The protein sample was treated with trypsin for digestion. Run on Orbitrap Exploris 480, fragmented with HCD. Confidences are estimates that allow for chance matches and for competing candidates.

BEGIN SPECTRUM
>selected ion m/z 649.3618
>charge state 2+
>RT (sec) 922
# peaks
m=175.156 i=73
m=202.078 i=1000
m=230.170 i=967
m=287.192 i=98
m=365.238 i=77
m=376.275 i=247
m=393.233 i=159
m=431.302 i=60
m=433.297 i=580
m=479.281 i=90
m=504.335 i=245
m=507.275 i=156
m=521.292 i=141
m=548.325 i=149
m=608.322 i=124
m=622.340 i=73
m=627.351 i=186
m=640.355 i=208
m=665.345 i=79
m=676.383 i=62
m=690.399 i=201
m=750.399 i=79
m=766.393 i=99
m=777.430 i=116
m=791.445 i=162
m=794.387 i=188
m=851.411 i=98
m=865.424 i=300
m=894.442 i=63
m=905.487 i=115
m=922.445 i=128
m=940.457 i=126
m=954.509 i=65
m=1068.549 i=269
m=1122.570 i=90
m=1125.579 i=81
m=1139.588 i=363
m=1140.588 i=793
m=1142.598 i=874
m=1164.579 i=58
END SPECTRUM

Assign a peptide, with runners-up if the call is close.
1. [+229.1629]-GGYTGEGAK[+229.1629]	99%

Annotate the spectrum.
whole tag at 230.170, y1 at 376.275, y3 at 504.335, prec-H2O^2+ at 640.355, y5 at 690.399, b6 at 794.387, y6 at 791.445, b3 at 507.275, b8 at 922.445, b4 at 608.322, a6 at 766.393, b7 at 851.411, b1 at 287.192, a3 at 479.281, b5 at 665.345, y7 at 954.509

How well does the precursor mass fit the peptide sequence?
Theoretical m/z = 649.3613, thus error = +0.8 ppm.

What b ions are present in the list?
b1, b3, b4, b5, b6, b7 and b8.